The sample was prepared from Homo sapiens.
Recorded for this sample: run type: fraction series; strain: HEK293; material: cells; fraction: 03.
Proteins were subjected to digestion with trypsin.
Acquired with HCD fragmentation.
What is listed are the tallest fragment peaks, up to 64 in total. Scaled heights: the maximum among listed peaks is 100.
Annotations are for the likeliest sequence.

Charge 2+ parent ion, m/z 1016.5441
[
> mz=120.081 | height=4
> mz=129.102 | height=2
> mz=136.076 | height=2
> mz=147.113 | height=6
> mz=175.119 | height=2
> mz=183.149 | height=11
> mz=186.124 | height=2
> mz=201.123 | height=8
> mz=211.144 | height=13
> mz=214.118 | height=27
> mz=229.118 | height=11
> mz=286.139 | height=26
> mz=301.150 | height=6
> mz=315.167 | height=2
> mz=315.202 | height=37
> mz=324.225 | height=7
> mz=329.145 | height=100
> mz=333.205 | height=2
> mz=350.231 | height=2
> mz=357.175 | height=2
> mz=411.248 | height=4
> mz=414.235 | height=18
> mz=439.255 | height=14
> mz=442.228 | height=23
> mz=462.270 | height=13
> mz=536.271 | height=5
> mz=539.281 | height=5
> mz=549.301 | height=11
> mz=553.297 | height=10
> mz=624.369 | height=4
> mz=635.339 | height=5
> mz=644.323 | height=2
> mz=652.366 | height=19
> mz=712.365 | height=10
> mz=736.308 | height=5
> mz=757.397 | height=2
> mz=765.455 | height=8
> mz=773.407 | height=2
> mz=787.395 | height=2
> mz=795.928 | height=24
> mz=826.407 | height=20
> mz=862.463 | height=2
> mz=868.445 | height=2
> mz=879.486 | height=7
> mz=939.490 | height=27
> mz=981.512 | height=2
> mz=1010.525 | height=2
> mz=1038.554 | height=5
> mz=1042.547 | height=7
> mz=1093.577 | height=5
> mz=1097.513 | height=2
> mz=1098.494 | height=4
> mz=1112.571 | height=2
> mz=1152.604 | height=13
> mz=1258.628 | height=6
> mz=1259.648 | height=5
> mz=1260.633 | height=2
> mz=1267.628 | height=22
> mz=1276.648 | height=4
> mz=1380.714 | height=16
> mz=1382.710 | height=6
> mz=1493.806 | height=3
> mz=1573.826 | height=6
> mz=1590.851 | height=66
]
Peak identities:
m/z 147.113: y1
m/z 315.202: y3
m/z 462.270: y4
m/z 549.301: y5
m/z 712.365: y6
m/z 826.407: y7
m/z 939.490: y8
m/z 1038.554: y9
m/z 1152.604: y10
m/z 1267.628: y11
m/z 1380.714: y12
m/z 1493.806: y13
m/z 1590.851: y14
m/z 795.928: y14++
m/z 214.118: b2
m/z 329.145: b3
m/z 442.228: b4
m/z 539.281: b5
m/z 652.366: b6
m/z 765.455: b7
m/z 1093.577: b10
m/z 129.102: y1-H2O
m/z 201.123: y2-NH3
m/z 1573.826: y14-NH3
m/z 862.463: b8-H2O
m/z 186.124: a2
m/z 301.150: a3
m/z 414.235: a4
m/z 624.369: a6
m/z 183.149: internal-IP-CO
m/z 211.144: internal-IP
m/z 229.118: internal-LD
m/z 324.225: internal-IPL
m/z 439.255: internal-LDIP
m/z 553.297: internal-PLLDN
m/z 120.081: imm. F
m/z 136.076: imm. Y
Plausible peptides:
1. (+43.01)-GLDIPLLDNVINYSFPAK - 99%
Calculated monoisotopic mass: 2031.0677 Da | Precursor mass error: +2.9 ppm | Backbone bonds with an ion: 15 of 17 | Source protein: ATP-dependent RNA helicase DDX54 (DDX54, Q8TDD1) | Observed mass: 2031.074 Da | Order not shown by the fragments: G1-L2, P16-A17